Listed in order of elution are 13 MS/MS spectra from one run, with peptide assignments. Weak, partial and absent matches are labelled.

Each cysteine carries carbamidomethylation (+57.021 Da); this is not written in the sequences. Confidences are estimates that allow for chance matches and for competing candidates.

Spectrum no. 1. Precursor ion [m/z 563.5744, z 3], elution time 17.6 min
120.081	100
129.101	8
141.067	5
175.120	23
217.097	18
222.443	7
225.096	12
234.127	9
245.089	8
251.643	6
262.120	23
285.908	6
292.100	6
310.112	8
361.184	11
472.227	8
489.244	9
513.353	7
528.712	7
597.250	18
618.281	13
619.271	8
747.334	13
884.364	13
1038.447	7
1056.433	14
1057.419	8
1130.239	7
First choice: FNFSHGDHQ[+0.9840]EQGER (90%); alternatively FNFSHGDHQEQ[+0.9840]GER (5%)
Positional isomers that this scan does not fully resolve.
Calculated mass: 1687.6975 Da; Bond coverage: 8 of 13; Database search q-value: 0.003; Observed mass: 1687.701 Da
Ion assignments (top candidate): immonium F at 120.081, y1+ at 175.120, a2+ at 234.127, b2-NH3+ at 245.089, b2+ at 262.120, y3+ at 361.184, y4+ at 489.244, y9++ at 528.712, y10++ at 597.250, y5+ at 618.281, y6+ at 747.334, y9+ at 1056.433

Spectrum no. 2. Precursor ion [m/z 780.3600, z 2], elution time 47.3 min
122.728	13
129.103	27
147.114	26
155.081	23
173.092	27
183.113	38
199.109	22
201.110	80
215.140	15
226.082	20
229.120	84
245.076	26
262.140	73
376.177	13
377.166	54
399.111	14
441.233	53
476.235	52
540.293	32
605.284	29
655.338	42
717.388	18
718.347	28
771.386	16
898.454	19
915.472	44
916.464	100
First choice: LDENGDPTLEVN[+0.9840]DK (99%)
Calculated mass: 1558.6999 Da; Bond coverage: 8 of 13; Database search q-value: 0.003; Observed mass: 1558.705 Da
Ion assignments: y1-H2O+ at 129.103, y1+ at 147.114, internal PT at 199.109, internal TL at 215.140, b2+ at 229.120, internal DE at 245.076, y2+ at 262.140, y3+ at 377.166, internal PTLE at 441.233, y4+ at 476.235, y5+ at 605.284, y6+ at 718.347, y8-H2O+ at 898.454, y8+ at 916.464

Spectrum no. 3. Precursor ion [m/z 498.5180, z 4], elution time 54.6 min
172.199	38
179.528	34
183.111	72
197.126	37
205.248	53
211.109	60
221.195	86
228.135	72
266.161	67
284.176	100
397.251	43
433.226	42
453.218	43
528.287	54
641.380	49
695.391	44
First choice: LNNEINRPVN[+0.9840]GQIMLHK (50%); alternatively LNNEIN[+0.9840]RPVNGQIMLHK (15%); alternatively LNN[+0.9840]EINRPVNGQIMLHK (15%)
Observed mass: 1990.043 Da
Ion assignments (top candidate): b2-NH3+ at 211.109, b2+ at 228.135, y2-H2O+ at 266.161, y2+ at 284.176, y3+ at 397.251, b4-H2O+ at 453.218, y4+ at 528.287, y5+ at 641.380

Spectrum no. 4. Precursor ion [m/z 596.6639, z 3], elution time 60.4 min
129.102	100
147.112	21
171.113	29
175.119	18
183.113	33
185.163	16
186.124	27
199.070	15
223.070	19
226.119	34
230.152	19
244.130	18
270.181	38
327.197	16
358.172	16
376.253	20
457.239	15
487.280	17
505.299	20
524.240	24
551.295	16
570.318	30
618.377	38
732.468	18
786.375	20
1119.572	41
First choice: DKNVLVN[+0.9840]GSELLETKK (90%)
Calculated mass: 1786.9676 Da; Bond coverage: 9 of 15; Observed mass: 1786.970 Da
Ion assignments: y1-H2O+ at 129.102, y1+ at 147.112, b2-H2O+ at 226.119, b2+ at 244.130, b3+ at 358.172, y3+ at 376.253, b4+ at 457.239, y4-H2O+ at 487.280, y4+ at 505.299, y10-H2O++ at 551.295, b5+ at 570.318, y5+ at 618.377, y10+ at 1119.572

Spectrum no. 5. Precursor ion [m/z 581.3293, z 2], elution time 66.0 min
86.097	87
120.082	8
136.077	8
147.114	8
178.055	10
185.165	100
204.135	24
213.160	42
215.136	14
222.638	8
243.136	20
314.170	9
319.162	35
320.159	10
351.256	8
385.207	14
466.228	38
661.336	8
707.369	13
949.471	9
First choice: VILEAAVFN[+0.9840]GK (98%)
Calculated mass: 1160.6441 Da; Bond coverage: 6 of 10; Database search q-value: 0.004; Observed mass: 1160.644 Da
Ion assignments: immonium L/I at 86.097, immonium F at 120.082, y1+ at 147.114, a2+ at 185.165, y2+ at 204.135, b2+ at 213.160, internal LE at 243.136, internal LEA at 314.170, y3+ at 319.162, internal LEAA at 385.207, y4+ at 466.228, y7+ at 707.369

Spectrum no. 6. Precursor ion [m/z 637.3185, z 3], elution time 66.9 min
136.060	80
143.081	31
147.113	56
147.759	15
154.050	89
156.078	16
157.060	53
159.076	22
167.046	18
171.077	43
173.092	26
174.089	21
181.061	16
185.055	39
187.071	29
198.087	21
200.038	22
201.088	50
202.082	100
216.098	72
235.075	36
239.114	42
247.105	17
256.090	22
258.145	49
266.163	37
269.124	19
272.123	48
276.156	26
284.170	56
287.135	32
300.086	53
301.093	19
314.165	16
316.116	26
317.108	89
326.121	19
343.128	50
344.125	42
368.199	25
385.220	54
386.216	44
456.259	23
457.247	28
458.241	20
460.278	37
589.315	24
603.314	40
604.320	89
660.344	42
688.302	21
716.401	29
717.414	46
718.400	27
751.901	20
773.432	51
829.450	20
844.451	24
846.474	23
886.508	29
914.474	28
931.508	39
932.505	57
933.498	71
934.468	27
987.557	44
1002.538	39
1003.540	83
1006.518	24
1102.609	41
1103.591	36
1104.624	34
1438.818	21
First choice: SM[+15.9949]TAYTNHTILAEALEK via the M+1 peak (90%)
Calculated mass: 1907.9299 Da; Bond coverage: 10 of 16; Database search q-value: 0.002; Observed mass: 1908.934 Da (M+1 peak)
Ion assignments: y1+ at 147.113, b2-CH4SO+ at 171.077, b2+ at 235.075, y2-H2O+ at 258.145, b3-CH4SO+ at 272.123, y2+ at 276.156, y4+ at 460.278, y5+ at 589.315, y6+ at 660.344, y13++ at 751.901, y7+ at 773.432, y8+ at 886.508, y9+ at 987.557

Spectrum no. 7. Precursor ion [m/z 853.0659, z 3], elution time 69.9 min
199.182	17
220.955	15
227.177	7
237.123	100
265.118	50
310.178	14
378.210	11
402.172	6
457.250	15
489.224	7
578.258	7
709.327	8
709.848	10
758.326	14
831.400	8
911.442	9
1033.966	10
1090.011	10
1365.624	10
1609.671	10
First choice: TYLIEDEEVGTRYETANDFYK via the M+1 peak (60%)
Observed mass: 2556.176 Da (M+1 peak)
Ion assignments: internal LI-CO at 199.182, internal LI at 227.177, a2+ at 237.123, b2+ at 265.118, y2+ at 310.178, b3+ at 378.210, y3+ at 457.250, y15++ at 911.442, y18++ at 1090.011

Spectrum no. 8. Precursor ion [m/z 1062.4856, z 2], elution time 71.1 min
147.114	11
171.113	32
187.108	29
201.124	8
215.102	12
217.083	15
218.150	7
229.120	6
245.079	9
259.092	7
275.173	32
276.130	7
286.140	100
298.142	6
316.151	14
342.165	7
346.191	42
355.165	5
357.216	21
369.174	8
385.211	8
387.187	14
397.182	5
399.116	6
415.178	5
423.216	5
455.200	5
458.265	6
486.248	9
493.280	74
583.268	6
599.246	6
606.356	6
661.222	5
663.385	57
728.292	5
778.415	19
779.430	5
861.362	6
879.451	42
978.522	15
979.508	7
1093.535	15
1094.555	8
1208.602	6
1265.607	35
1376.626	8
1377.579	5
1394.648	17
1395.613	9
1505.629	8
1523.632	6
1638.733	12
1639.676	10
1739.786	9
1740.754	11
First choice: GLDVTDEEGDDVTN[+0.9840]GIFAGAK (99%)
Calculated mass: 2122.9542 Da; Bond coverage: 17 of 20; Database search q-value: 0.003; Observed mass: 2122.957 Da
Ion assignments: y1+ at 147.114, b2+ at 171.113, internal DV-CO at 187.108, y2-NH3+ at 201.124, internal DV at 215.102, internal TD at 217.083, y2+ at 218.150, internal LD at 229.120, internal DE at 245.079, internal EE at 259.092, y3+ at 275.173, b3+ at 286.140, internal DVT-H2O at 298.142, internal DVT at 316.151, a4+ at 357.216, b4+ at 385.211, internal TN[+0.9840]GI at 387.187, a5+ at 458.265, b5+ at 486.248, y5+ at 493.280, b6-H2O+ at 583.268, y6+ at 606.356, y7+ at 663.385, y8+ at 778.415, y17-H2O++ at 861.362, y9+ at 879.451, y10+ at 978.522, y11+ at 1093.535, y12+ at 1208.602, y13+ at 1265.607, y14-H2O+ at 1376.626, y14+ at 1394.648, y16+ at 1638.733, y17+ at 1739.786

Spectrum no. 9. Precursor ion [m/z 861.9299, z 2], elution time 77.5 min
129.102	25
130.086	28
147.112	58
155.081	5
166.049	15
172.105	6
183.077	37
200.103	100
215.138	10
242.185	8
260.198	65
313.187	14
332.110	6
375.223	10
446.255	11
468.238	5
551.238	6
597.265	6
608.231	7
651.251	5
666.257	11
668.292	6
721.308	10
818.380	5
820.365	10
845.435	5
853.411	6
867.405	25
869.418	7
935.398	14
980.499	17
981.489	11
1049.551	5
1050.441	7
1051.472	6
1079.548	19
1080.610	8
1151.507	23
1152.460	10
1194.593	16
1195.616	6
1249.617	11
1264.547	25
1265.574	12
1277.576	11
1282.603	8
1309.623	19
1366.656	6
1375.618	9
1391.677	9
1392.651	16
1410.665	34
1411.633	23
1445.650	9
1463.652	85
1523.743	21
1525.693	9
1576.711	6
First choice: AQLTDDVIAQAEADIK plus a sodium ion in place of a proton (+21.982 Da), site not determined (90%)
Observed mass: 1721.845 Da
Ion assignments: y1-H2O+ at 129.102, y1-NH3+ at 130.086, y1+ at 147.112, a2+ at 172.105, b2-NH3+ at 183.077, b2+ at 200.103, internal LT at 215.138, y2-H2O+ at 242.185, y2+ at 260.198, b3+ at 313.187, internal TDD at 332.110, y3+ at 375.223, y4+ at 446.255, parent-NH3++ at 853.411, y8+ at 867.405, y9+ at 980.499, y11+ at 1194.593, b12+ at 1277.576, y12+ at 1309.623, y13-H2O+ at 1392.651, y13+ at 1410.665, b14-H2O+ at 1445.650, b14+ at 1463.652, y14+ at 1523.743

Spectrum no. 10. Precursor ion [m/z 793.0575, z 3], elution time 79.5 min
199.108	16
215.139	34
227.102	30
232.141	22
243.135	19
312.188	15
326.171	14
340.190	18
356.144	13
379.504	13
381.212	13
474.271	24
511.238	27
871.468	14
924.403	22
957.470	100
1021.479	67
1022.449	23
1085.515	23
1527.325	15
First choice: ELTPTVTFPEIGAPSTM[+15.9949]DLEGR (55%); alternatively ELTPTISFPEIGAPSTM[+15.9949]DLEGR (5%)
More than one sequence is compatible with the scan.
Observed mass: 2376.151 Da
Ion assignments (top candidate): internal TP at 199.108, a2+ at 215.139, internal PE at 227.102, y2+ at 232.141, b2+ at 243.135, b3-H2O+ at 326.171, internal PEI at 340.190, y4+ at 474.271, y9++ at 511.238, b8-H2O+ at 871.468, y8+ at 924.403, y9-CH4SO+ at 957.470, y9+ at 1021.479

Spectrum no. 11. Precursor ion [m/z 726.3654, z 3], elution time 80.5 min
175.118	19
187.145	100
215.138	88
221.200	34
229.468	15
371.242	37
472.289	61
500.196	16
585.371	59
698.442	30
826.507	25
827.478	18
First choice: TLVPADTDEDFM[+15.9949]QLITPVR (90%)
Calculated mass: 2176.0722 Da; Bond coverage: 6 of 18; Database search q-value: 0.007; Observed mass: 2176.074 Da; Specificity: one end was not made by the enzyme
Ion assignments: y1+ at 175.118, a2+ at 187.145, b2+ at 215.138, y3+ at 371.242, y4+ at 472.289, internal PADTD at 500.196, y5+ at 585.371, y7+ at 826.507

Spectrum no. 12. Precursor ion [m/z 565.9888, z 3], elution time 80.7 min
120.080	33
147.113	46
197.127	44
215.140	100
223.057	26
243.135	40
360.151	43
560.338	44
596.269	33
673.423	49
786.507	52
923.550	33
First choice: ELAPFDVHLITVNVK via the M+1 peak (90%)
Calculated mass: 1693.9403 Da; Bond coverage: 5 of 14; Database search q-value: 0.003; Observed mass: 1694.945 Da (M+1 peak)
Ion assignments: immonium F at 120.080, y1+ at 147.113, a2+ at 215.140, b2+ at 243.135, y5+ at 560.338, y6+ at 673.423, y7+ at 786.507

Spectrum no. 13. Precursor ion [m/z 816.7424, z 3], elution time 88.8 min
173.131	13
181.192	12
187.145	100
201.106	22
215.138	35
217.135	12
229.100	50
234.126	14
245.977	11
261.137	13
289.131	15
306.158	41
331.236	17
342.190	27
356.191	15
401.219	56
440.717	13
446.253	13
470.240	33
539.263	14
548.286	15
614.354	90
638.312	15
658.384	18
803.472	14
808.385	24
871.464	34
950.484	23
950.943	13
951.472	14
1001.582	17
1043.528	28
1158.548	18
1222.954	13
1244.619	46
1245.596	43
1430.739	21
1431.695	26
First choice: TLWFPMLQSVSN[+0.9840]GDEKPADALK (90%)
Calculated mass: 2447.2043 Da; Bond coverage: 10 of 21; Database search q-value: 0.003; Observed mass: 2447.205 Da
Ion assignments: a2+ at 187.145, internal PM-CO at 201.106, b2+ at 215.138, internal PM at 229.100, y3+ at 331.236, b3+ at 401.219, y4+ at 446.253, internal PMLQ at 470.240, b4+ at 548.286, y6+ at 614.354, b7-H2O+ at 871.464, y10+ at 1043.528, y11+ at 1158.548, y12+ at 1245.596, y14+ at 1431.695

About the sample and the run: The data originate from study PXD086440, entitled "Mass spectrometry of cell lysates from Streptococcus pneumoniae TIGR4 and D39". Organisms in this study: Streptococcus pneumoniae TIGR4 and Streptococcus pneumoniae D39. Conditions of this sample: strain: TIGR4; genotype: wild type; material: cell lysate; extract: size-exclusion fractions 4-5, >10 kDa, SDS-PAGE band. For digestion, trypsin was used. Mass spectrometer: Q Exactive HF.